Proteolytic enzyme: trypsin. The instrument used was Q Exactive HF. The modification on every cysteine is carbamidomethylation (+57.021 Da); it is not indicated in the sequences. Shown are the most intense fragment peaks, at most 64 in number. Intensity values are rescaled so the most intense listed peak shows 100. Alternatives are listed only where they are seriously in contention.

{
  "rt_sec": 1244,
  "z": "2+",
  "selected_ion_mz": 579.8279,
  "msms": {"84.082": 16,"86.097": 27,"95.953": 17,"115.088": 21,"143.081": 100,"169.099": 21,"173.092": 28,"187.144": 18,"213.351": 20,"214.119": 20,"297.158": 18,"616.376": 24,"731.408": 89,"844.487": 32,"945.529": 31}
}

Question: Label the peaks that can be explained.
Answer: 616.38 -> y5+, 731.41 -> y6+ +D, 844.49 -> y7+ +I, 945.53 -> y8+ +T, 143.08 -> b2+ +AA, 214.12 -> b3+ +A, 297.16 -> b4-H2O+, 115.09 -> a2+, 173.09 -> int AT, 84.08 -> immonium K-NH3, 86.10 -> immonium L/I

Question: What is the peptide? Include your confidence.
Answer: AAATIDALREK, secure, 99%

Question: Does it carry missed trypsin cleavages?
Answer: Total missed: 1 (after R9).

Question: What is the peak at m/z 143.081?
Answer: m/z 143.081 represents b2+, namely the first 2 residues (AA), charge 1+.

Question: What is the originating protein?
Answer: 50S ribosomal protein L10 (rplJ, A0ACD4B453, Microbacterium maritypicum), residues 145 to 155.